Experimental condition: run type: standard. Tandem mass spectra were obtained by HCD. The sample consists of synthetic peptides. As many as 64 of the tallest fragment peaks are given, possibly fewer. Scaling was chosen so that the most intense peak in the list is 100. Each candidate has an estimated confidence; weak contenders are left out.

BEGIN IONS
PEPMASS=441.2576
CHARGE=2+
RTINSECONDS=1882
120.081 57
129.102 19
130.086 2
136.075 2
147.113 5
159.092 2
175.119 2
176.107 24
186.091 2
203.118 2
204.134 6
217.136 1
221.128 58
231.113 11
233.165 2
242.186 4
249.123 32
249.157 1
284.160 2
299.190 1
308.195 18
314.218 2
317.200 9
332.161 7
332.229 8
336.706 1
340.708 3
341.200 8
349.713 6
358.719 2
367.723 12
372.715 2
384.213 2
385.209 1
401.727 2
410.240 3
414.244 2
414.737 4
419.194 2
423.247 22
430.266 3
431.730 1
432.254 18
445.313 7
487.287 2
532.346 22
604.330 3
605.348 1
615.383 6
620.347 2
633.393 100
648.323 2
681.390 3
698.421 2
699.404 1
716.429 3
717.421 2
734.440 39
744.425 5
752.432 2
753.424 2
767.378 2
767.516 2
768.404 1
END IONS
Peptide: FTTSLKGK
Est. probability: 99%
Close rivals: none
Modifications: none
Calculated monoisotopic mass: 880.5018 Da
Error: -1.3 ppm
Share of listed intensity explained: 78%
Stretches of unproven order: none
Labelled peaks: 120.081 imm(F), 129.102 y1-H2O, 130.086 y1-NH3, 147.113 y1, 204.134 y2, 221.128 a2, 231.113 b2-H2O, 242.186 internal-LK, 249.123 b2, 308.195 y6-H2O²⁺, 314.218 y3-H2O, 317.200 y6²⁺, 332.161 b3-H2O, 332.229 y3, 358.719 y7-H2O²⁺, 367.723 y7²⁺, 419.194 b4-H2O, 430.266 internal-TSLK, 432.254 p-H2O²⁺, 445.313 y4, 532.346 y5, 615.383 y6-H2O, 633.393 y6, 716.429 y7-H2O, 717.421 y7-NH3, 734.440 y7